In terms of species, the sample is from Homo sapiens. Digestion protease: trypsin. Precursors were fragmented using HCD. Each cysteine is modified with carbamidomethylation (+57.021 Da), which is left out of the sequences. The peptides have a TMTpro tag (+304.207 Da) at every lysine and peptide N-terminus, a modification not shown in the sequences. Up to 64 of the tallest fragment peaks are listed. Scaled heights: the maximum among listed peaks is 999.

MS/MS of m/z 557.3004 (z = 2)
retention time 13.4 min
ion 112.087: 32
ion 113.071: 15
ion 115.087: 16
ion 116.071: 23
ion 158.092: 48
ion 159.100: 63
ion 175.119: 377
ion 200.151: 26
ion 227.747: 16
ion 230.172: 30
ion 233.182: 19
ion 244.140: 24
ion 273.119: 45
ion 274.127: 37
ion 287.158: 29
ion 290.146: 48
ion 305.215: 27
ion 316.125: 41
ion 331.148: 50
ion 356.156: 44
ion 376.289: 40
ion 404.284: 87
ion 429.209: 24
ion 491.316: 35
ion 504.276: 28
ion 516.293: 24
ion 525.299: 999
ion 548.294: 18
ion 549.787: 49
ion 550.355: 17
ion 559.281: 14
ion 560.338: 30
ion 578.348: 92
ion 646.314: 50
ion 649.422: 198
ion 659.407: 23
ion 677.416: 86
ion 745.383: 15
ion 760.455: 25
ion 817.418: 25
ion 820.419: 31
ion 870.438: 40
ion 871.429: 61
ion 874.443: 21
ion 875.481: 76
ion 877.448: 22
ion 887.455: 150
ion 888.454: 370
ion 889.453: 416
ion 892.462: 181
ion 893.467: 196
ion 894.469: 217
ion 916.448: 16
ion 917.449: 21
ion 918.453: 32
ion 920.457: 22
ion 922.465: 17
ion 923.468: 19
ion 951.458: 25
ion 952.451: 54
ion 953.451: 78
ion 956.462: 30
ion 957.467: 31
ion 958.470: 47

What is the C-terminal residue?
R = arginine.

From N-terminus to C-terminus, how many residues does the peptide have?
Residues: 7.

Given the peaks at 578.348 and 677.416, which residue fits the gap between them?
Difference 99.068, in line with valine (V) (residue mass 99.068).

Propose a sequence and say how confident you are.
#1 VSSVM[Oxidation]DR, 99%

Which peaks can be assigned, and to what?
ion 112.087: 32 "imm. R-NH3"
ion 113.071: 15 "?"
ion 115.087: 16 "?"
ion 116.071: 23 "?"
ion 158.092: 48 "y1-NH3"
ion 159.100: 63 "?"
ion 175.119: 377 "y1"
ion 200.151: 26 "?"
ion 227.747: 16 "?"
ion 230.172: 30 "?"
ion 233.182: 19 "?"
ion 244.140: 24 "?"
ion 273.119: 45 "y2-NH3"
ion 274.127: 37 "?"
ion 287.158: 29 "?"
ion 290.146: 48 "y2"
ion 305.215: 27 "cleaved tag"
ion 316.125: 41 "?"
ion 331.148: 50 "?"
ion 356.156: 44 "?"
ion 376.289: 40 "a1"
ion 404.284: 87 "b1"
ion 429.209: 24 "?"
ion 491.316: 35 "b2"
ion 504.276: 28 "?"
ion 516.293: 24 "?"
ion 525.299: 999 "precursor-CH4SO²⁺"
ion 548.294: 18 "precursor-H2O²⁺"
ion 549.787: 49 "?"
ion 550.355: 17 "a3"
ion 559.281: 14 "y5-CH4SO"
ion 560.338: 30 "b3-H2O"
ion 578.348: 92 "b3"
ion 646.314: 50 "y6-CH4SO"
ion 649.422: 198 "a4"
ion 659.407: 23 "b4-H2O"
ion 677.416: 86 "b4"
ion 745.383: 15 "?"
ion 760.455: 25 "b5-CH4SO"
ion 817.418: 25 "?"
ion 820.419: 31 "?"
ion 870.438: 40 "?"
ion 871.429: 61 "?"
ion 874.443: 21 "?"
ion 875.481: 76 "b6-CH4SO"
ion 877.448: 22 "?"
ion 887.455: 150 "?"
ion 888.454: 370 "?"
ion 889.453: 416 "?"
ion 892.462: 181 "?"
ion 893.467: 196 "?"
ion 894.469: 217 "?"
ion 916.448: 16 "?"
ion 917.449: 21 "?"
ion 918.453: 32 "?"
ion 920.457: 22 "?"
ion 922.465: 17 "?"
ion 923.468: 19 "?"
ion 951.458: 25 "?"
ion 952.451: 54 "?"
ion 953.451: 78 "?"
ion 956.462: 30 "?"
ion 957.467: 31 "?"
ion 958.470: 47 "?"

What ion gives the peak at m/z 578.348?
Identity of m/z 578.348: b3 - the first 3 residues (VSS), charge 1+.